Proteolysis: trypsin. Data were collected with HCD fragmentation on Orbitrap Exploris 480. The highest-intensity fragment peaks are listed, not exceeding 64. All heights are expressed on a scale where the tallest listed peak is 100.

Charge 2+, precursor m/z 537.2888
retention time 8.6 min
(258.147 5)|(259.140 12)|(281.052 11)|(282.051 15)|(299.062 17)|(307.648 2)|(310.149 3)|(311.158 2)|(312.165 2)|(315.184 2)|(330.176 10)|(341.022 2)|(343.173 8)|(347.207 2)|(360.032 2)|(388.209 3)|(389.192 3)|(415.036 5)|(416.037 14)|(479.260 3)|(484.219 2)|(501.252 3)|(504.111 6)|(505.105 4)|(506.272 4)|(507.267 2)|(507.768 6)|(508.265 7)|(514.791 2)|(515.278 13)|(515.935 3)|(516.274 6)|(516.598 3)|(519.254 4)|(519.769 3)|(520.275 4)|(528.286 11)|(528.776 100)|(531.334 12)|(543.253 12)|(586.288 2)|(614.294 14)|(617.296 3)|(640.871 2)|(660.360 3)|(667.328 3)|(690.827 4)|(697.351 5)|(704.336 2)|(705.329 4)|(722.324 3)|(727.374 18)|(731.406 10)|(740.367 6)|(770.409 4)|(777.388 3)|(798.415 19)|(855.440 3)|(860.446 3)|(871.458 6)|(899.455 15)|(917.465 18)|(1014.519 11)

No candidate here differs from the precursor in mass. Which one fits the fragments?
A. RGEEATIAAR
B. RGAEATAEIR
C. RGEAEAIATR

C = RGEAEAIATR.

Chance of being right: 0.99
Identified fragments: y3 347.21; y5 531.33; y6 660.36; y7 731.41; y8 860.45; y9 917.47; b3 343.17; b5 543.25; b6 614.29; b6²⁺ 307.65; b7 727.37; b8 798.42; b9 899.46; y2-NH3 259.14; y3-NH3 330.18; prec-H2O²⁺ 528.29; prec-NH3²⁺ 528.78